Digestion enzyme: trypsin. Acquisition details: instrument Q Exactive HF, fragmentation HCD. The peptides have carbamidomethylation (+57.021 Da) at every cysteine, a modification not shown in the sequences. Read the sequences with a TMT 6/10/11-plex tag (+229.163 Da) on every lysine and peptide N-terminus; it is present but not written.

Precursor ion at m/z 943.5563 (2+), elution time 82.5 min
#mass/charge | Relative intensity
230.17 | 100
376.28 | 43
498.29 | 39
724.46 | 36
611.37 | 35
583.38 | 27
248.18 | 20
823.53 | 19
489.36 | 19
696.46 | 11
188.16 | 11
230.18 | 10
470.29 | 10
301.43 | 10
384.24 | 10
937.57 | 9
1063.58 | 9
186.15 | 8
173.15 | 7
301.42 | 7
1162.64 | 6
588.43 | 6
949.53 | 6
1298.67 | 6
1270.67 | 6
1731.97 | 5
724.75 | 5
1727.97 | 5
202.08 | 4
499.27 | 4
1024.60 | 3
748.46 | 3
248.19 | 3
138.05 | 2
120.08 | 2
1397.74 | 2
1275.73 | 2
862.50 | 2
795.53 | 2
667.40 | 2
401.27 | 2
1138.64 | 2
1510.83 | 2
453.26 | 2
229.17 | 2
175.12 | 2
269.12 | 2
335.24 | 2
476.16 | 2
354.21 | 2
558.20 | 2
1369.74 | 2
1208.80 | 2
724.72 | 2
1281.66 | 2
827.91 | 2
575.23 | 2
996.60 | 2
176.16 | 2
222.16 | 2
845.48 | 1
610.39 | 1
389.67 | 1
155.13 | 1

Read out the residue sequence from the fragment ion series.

A neutral mass of 1885.098 Da follows from the precursor at m/z 943.5563 with charge 2+.

Start at 19.018 (water plus a proton) and follow the y series from the C-terminus:
y1 376.28: +357.26 = K(+229.16)
y2 489.36: +113.08 = L/I
y3 588.43: +99.07 = V
y4 748.46: +160.03 = C(+57.02)
y5 862.50: +114.04 = N
y6 949.53: +87.03 = S
y7 1063.58: +114.05 = N
y8 1162.64: +99.06 = V
y9 1275.73: +113.09 = L/I
From the last y ion to the whole peptide (MH+): 610.38 = residues not identified by this step

b ladder as read from the N-terminus, with a proton (1.007) as the base:
b2 384.24: +383.23 = tentatively G + P, after taking off the terminal +229.16, order unknown
b3 498.29: +114.05 = N
b4 611.37: +113.08 = L/I
b5 724.46: +113.09 = L/I
b6 823.53: +99.07 = V
b7 937.57: +114.04 = N
b8 1024.60: +87.03 = S
b9 1138.64: +114.04 = N
b10 1298.67: +160.03 = C(+57.02)
b11 1397.74: +99.07 = V
b12 1510.83: +113.09 = L/I
From the end of the b ladder to the whole peptide (MH+, less water): 357.26 = K(+229.16)

The steps fix [383.23 Da]NLLVNSNCVLK, where a mass stands for residues that they leave open. Mass does not tell L from I, so L stands for either.

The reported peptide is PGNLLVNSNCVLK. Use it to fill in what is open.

383.23 = (+229.16)-PG (calculated 383.237)
Whole peptide: calculated 1885.086 Da, measured 1885.098.

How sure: 99%
Marked peaks:
internal NS: 202.08
intact tag: 230.17
y1: 376.28
b2: 384.24
a3: 470.29
internal NSNC: 476.16
y2: 489.36
b3: 498.29
a4: 583.38
y3: 588.43
b4: 611.37
a5: 696.46
b5: 724.46
y4: 748.46
a6: 795.53
b6: 823.53
y5-NH3: 845.48
y5: 862.50
b7: 937.57
y6: 949.53
a8: 996.60
b8: 1024.60
y7: 1063.58
b9: 1138.64
y8: 1162.64
a10: 1270.67
y9: 1275.73
b10-NH3: 1281.66
b10: 1298.67
a11: 1369.74
b11: 1397.74
b12: 1510.83